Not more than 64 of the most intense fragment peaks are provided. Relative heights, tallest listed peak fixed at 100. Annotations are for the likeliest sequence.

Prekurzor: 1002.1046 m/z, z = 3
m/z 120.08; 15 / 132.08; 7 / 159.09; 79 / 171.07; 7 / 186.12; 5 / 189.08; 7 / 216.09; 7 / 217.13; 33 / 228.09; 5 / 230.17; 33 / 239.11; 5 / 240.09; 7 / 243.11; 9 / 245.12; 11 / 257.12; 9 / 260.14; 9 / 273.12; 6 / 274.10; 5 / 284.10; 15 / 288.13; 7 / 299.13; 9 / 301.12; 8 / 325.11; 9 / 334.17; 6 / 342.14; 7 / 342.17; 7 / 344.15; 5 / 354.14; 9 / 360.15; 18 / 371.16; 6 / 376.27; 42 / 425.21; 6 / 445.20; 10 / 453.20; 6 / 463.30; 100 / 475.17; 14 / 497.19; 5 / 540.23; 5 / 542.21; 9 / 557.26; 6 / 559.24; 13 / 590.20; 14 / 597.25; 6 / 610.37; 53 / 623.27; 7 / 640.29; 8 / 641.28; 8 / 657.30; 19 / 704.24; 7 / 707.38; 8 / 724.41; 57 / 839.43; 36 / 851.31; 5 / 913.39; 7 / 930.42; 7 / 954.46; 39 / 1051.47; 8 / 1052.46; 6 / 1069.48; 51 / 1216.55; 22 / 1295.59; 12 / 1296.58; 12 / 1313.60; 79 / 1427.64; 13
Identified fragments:
  376.27 y1 +K[TMT6plex]
  463.30 y2 +S
  610.37 y3 +F
  724.41 y4 +N
  839.43 y5 +D
  954.46 y6 +D
  1069.48 y7 +D
  1216.55 y8 +F
  1313.60 y9 +P
  657.30 y9(2+)
  1427.64 y10 +N
  189.08 b2 +TS
  445.20 b4 +QQ
  559.24 b5 +N
  930.42 b9
  707.38 y4-NH3
  1051.47 y7-H2O
  1052.46 y7-NH3
  1295.59 y9-H2O
  1296.58 y9-NH3
  171.07 b2-H2O
  299.13 b3-H2O
  542.21 b5-NH3
  640.29 b6-H2O
  641.28 b6-NH3
  913.39 b9-NH3
  216.09 int SQ
  217.13 int PF-CO
  243.11 int QN
  245.12 int PF
  257.12 int QQ
  260.14 int TW-CO
  273.12 int SNA
  274.10 int SEG
  288.13 int TW
  301.12 int WN
  342.17 int QNV
  344.15 int SQQ
  360.15 int PFD
  371.16 int QQN
  475.17 int PFDD
  590.20 int PFDDD
  704.24 int PFDDDN
  120.08 immonium F
  159.09 immonium W
  230.17 tag ion
Top hit: TSQQNVSNASEGSTWNPFDDDNFSK[TMT6plex]
Reliability: 99%
Chemical formula: C124[13C]4H187N34[15N]O49
Theoretical neutral mass: 3003.3321 Da
Precursor mass error: -13.4 ppm
Cleavages seen: 14 of 24
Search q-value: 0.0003
From protein: AP2-associated protein kinase 1 (Aak1, Q3UHJ0)
Position in protein: 679-703
Protein's organism: Mus musculus
Observed mass: 3003.292 Da

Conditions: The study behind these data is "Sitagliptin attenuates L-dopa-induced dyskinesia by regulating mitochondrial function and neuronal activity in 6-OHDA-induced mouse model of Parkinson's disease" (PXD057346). Organism of origin: Mus musculus. Sample conditions: run type: fraction series; material: striatum; mixed conditions: vehicle + L-dopa and sitagliptin + L-dopa; fraction: fraction 05. The protease here was trypsin. Acquisition: HCD on Orbitrap Exploris 240.